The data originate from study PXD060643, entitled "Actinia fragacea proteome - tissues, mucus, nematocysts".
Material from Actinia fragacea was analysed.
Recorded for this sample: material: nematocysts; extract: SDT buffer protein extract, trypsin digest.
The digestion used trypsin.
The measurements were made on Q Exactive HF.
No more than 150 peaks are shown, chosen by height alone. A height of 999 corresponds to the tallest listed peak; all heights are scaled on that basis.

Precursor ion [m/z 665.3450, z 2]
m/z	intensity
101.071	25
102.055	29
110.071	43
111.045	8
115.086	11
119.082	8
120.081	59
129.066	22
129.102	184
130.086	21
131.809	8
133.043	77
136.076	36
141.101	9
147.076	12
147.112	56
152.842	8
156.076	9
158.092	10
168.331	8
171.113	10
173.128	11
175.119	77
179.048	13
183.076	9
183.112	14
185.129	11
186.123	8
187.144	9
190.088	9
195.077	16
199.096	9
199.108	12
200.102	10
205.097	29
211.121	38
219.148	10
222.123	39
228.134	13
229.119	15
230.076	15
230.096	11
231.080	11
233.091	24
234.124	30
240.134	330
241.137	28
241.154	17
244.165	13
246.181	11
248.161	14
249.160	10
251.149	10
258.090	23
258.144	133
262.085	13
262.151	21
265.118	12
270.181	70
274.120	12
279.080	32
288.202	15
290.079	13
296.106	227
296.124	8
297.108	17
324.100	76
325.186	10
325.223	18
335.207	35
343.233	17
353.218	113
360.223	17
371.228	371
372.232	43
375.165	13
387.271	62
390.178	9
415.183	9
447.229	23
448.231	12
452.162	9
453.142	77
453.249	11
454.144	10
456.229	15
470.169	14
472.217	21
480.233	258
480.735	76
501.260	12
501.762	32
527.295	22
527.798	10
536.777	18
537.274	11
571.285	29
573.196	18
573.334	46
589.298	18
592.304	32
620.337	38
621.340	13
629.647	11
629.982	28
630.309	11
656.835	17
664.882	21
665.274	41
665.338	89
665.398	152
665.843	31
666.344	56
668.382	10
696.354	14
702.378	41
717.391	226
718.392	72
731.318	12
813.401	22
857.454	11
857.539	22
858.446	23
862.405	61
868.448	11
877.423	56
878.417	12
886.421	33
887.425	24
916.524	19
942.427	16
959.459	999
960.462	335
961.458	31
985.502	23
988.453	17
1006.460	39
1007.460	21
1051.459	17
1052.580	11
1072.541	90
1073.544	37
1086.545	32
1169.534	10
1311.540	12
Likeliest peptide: EKIPC(cam)EADVIR (confidence 99%)
Mods: carbamidomethylation on C5
Molecular formula: C56H96N16O19S
Monoisotopic mass: 1328.6758 Da
Precursor error: -0.3 ppm
Explained intensity: 53%
Bonds covered: 8 of 10
Order not fixed by the main ion series: E1-K2, A7-D8
Assignments: 102.055 [a1], 133.043 [Imm-C(cam)], 158.092 [y1-NH3], 175.119 [y1], 230.096 [PC(cam)-CO internal], 240.134 [b2-H2O], 241.137 [b2-H2O 13C], 258.090 [PC(cam) internal], 258.144 [b2], 262.085 [C(cam)E-CO internal], 288.202 [y2], 290.079 [C(cam)E internal], 343.233 [a3], 353.218 [b3-H2O], 371.228 [b3], 372.232 [b3 13C], 387.271 [y3], 415.183 [EADV internal], 472.217 [b8²⁺], 480.233 [y8²⁺], 480.735 [y8²⁺ 13C], 536.777 [y9²⁺], 537.274 [y9²⁺ 13C], 573.196 [PC(cam)EAD internal], 573.334 [y5], 592.304 [y10-NH3²⁺], 656.835 [precursor-NH3²⁺], 702.378 [y6], 862.405 [y7], 942.427 [y8-NH3], 959.459 [y8], 960.462 [y8 13C], 961.458 [y8 13C2], 1072.541 [y9], 1073.544 [y9 13C]